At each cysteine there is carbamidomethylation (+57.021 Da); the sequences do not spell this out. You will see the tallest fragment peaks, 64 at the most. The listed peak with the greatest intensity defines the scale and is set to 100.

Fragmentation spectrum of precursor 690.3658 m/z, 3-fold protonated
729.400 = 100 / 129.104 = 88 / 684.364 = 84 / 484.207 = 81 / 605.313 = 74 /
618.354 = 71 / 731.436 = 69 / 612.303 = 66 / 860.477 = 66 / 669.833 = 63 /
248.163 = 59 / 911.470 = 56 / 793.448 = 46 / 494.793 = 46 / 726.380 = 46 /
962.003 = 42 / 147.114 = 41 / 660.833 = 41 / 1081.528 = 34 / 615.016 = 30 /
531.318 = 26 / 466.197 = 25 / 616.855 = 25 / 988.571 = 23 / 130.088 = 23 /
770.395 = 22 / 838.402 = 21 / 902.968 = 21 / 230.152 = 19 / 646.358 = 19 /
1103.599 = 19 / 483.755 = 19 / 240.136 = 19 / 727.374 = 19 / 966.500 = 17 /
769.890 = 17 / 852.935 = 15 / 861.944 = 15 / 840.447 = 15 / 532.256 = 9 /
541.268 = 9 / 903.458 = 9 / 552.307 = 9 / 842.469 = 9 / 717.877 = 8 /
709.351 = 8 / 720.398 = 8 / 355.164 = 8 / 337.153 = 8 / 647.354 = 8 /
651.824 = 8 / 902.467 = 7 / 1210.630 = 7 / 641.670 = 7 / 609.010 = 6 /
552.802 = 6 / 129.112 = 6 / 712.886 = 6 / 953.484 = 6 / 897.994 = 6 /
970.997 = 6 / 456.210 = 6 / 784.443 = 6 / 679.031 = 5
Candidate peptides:
1) (-17.03)-QDKEKPEKDKEISPSVTK - 0.99
Modifications: cyclisation to pyroglutamate on the N-terminus; Theoretical neutral mass: 2068.0688 Da; Intensity explained: 90%; Protein: RING1 and YY1-binding protein (RYBP, Q8N488); Position in protein: 87-104; Protein's organism: Homo sapiens; Residues the ladder does not order: Q1-D2, P14-S15
Peak assignments:
729.400 = 100 (y13²⁺) / 129.104 = 88 (y1-H2O) / 684.364 = 84 (precursor-H2O³⁺) / 484.207 = 81 (b4) / 605.313 = 74 (b10²⁺) /
618.354 = 71 (y6) / 731.436 = 69 (y7) / 612.303 = 66 (b5) / 860.477 = 66 (y8) / 669.833 = 63 (b11²⁺) /
248.163 = 59 (y2) / 911.470 = 56 (b16²⁺) / 793.448 = 46 (y14²⁺) / 494.793 = 46 (y9²⁺) / 726.380 = 46 (b12²⁺) /
962.003 = 42 (b17²⁺) / 147.114 = 41 (y1) / 660.833 = 41 (b11-H2O²⁺) / 1081.528 = 34 (b9) / 615.016 = 30 (y16³⁺) /
531.318 = 26 (y5) / 466.197 = 25 (b4-H2O) / 616.855 = 25 (none) / 988.571 = 23 (y9) / 130.088 = 23 (y1-NH3) /
770.395 = 22 (b13²⁺ 13C) / 838.402 = 21 (b7) / 902.968 = 21 (b16-NH3²⁺) / 230.152 = 19 (y2-H2O) / 646.358 = 19 (none) /
1103.599 = 19 (y10) / 483.755 = 19 (b8²⁺) / 240.136 = 19 (none) / 727.374 = 19 (none) / 966.500 = 17 (b8) /
769.890 = 17 (b13²⁺) / 852.935 = 15 (b15-H2O²⁺) / 861.944 = 15 (b15²⁺) / 840.447 = 15 (none) / 532.256 = 9 (b9-H2O²⁺) /
541.268 = 9 (b9²⁺) / 903.458 = 9 (none) / 552.307 = 9 (y10²⁺) / 842.469 = 9 (y8-H2O) / 717.877 = 8 (b12-NH3²⁺) /
709.351 = 8 (b6) / 720.398 = 8 (y13-H2O²⁺) / 355.164 = 8 (b3) / 337.153 = 8 (b3-H2O) / 647.354 = 8 (none) /
651.824 = 8 (none) / 902.467 = 7 (b16-H2O²⁺) / 1210.630 = 7 (none) / 641.670 = 7 (none) / 609.010 = 6 (none) /
552.802 = 6 (none) / 129.112 = 6 (none) / 712.886 = 6 (none) / 953.484 = 6 (b17-NH3²⁺) / 897.994 = 6 (none) /
970.997 = 6 (none) / 456.210 = 6 (a4) / 784.443 = 6 (y14-H2O²⁺) / 679.031 = 5 (none)

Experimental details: This sample is of Homo sapiens origin. For digestion, trypsin was used. Fragmentation mode: HCD.